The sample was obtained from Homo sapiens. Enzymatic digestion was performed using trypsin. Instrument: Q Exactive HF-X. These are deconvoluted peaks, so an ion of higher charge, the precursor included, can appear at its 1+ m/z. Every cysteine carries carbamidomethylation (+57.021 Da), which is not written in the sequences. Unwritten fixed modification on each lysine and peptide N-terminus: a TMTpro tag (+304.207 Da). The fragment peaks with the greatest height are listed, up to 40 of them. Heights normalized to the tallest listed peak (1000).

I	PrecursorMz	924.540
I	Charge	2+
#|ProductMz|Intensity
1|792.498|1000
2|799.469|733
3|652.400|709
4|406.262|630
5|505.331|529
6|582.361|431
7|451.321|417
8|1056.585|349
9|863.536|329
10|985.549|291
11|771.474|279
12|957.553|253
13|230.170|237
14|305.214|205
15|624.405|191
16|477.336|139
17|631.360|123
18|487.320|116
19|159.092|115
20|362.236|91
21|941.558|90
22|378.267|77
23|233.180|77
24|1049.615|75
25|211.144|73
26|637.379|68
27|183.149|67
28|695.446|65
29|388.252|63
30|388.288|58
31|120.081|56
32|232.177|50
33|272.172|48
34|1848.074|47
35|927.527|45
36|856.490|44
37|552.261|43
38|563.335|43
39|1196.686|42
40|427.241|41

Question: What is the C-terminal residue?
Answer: Residue: lysine (K).

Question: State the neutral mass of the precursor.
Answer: 1847.065 Da. Working: subtract the proton mass 1.00728 from the m/z, then multiply by 2.

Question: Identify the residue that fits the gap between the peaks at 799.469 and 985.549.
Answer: The residue mass of tryptophan (W) is 186.079, which matches the gap of 186.080.

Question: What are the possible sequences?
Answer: TVFFWAPIMK [0.99]

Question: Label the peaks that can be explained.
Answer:
immonium F: 120.081
immonium W: 159.092
int(PI-CO): 183.149
int(PI): 211.144
tag ion: 305.214
a_1: 378.267
b_1: 406.262
y_1: 451.321
a_2: 477.336
b_2-H2O: 487.320
b_2: 505.331
int(FFWA): 552.261
y_2: 582.361
a_3: 624.405
b_3: 652.400
y_3: 695.446
a_4: 771.474
y_4: 792.498
b_4: 799.469
y_5: 863.536
a_5: 957.553
b_5: 985.549
y_6: 1049.615
b_6: 1056.585
y_7: 1196.686
parent: 1848.074

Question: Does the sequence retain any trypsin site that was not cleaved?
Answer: No site was missed.